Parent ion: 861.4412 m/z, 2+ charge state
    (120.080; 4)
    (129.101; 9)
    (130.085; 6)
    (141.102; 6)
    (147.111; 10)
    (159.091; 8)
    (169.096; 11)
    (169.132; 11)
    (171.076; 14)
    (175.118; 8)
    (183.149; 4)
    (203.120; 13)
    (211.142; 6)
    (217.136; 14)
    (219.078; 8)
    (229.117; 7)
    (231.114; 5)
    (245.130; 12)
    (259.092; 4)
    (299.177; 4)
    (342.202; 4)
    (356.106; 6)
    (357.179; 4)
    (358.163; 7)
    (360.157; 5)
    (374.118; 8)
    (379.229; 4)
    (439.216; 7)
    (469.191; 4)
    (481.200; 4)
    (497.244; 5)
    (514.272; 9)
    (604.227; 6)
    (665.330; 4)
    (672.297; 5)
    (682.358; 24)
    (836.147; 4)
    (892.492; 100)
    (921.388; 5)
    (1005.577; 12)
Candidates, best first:
#1 MVEEDLLPLPAPGQGR (0.99)
Elemental formula: C75H124N20O24S
Precursor mass error: -8.1 ppm
Matched intensity: 64%
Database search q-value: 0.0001
From protein: TonB C-terminal domain-containing protein (NITMOv2_4545, A0A0K2GJ92)
Residues: 203-218
Residues the ladder does not order: M1-V2, E4-D5, P8-L9, P10-A11, P12-G15
Marked peaks:
141.102 → int(PA-CO)
169.096 → int(PA)
175.118 → y1
183.149 → int(LP-CO)
203.120 → a2
211.142 → int(LP)
229.117 → int(VE)
231.114 → b2
259.092 → int(EE)
342.202 → int(DLL)
356.106 → int(EED-H2O)
360.157 → b3
374.118 → int(EED)
379.229 → int(PLPA)
497.244 → y5-NH3
514.272 → y5
604.227 → b5
665.330 → y7-NH3
682.358 → y7
892.492 → y9
1005.577 → y10

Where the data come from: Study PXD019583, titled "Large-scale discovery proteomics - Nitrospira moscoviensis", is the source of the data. This one is from Nitrospira moscoviensis. Conditions of this sample: run type: fraction series; strain: M-1; genome: NZ_CP011801.1; material: cells; medium: NOB mineral salts medium with nitrite; setting: membrane bioreactor, steady state; extract: soluble protein fraction, high pH reversed-phase fractionated; fraction: high pH fraction 4. Protease: trypsin. The instrument was Q Exactive.